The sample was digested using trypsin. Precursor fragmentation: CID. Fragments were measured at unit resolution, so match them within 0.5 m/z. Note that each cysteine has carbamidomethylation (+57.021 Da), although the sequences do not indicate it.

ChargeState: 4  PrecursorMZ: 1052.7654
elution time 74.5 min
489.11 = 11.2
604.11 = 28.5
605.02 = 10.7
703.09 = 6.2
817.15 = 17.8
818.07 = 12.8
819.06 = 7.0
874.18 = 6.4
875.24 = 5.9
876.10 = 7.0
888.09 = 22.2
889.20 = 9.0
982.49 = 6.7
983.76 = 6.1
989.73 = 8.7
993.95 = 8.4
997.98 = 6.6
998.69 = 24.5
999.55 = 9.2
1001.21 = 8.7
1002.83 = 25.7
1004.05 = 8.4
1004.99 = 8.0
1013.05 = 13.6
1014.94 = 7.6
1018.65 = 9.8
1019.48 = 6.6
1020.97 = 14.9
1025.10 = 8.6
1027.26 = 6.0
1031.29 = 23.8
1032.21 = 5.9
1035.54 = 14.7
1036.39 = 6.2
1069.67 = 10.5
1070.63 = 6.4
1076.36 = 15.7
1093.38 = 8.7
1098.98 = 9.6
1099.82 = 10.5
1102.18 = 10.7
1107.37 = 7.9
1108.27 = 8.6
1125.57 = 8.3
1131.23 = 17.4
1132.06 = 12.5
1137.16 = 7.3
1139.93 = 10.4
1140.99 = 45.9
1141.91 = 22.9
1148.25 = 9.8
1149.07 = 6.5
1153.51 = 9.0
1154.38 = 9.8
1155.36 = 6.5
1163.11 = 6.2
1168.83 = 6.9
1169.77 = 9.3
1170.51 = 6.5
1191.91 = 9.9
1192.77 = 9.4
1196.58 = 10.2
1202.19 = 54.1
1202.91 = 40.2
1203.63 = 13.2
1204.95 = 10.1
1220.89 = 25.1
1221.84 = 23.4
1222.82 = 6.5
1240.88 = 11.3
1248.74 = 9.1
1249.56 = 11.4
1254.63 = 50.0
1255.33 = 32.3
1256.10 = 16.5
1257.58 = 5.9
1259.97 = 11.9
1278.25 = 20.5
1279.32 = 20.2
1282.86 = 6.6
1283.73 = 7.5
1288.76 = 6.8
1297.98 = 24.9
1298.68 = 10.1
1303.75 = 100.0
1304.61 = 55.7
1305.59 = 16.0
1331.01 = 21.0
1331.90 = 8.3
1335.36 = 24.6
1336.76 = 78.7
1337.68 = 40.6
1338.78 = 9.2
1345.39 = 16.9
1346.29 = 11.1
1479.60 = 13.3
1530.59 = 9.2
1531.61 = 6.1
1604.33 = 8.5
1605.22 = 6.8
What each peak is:
1303.75  y36³⁺
1336.76  y37³⁺
1202.19  b33³⁺
1254.63  y35³⁺
604.11  y6
1220.89  y34³⁺
1335.36  y24²⁺
888.09  y9
817.15  y8
1131.23  b31³⁺ or y11-NH3
1345.39  b38³⁺
489.11  y5
605.02  y6 isotope
1191.91  y33³⁺
1148.25  y11
1154.38  b11
1530.59  b28²⁺
889.20  y9 isotope
1001.21  y10
1155.36  b11 isotope
1149.07  y11 isotope
703.09  y7
Peptide matches:
- SIVFTSDYAAVSAEPISNPHHYQPYGDIFIANVDGSGIR | 98%
PTMs: none; Chemical formula: C190H279N49O60; Monoisotopic mass: 4207.0287 Da; Bonds covered: 15 of 38; Observed mass: 4207.032 Da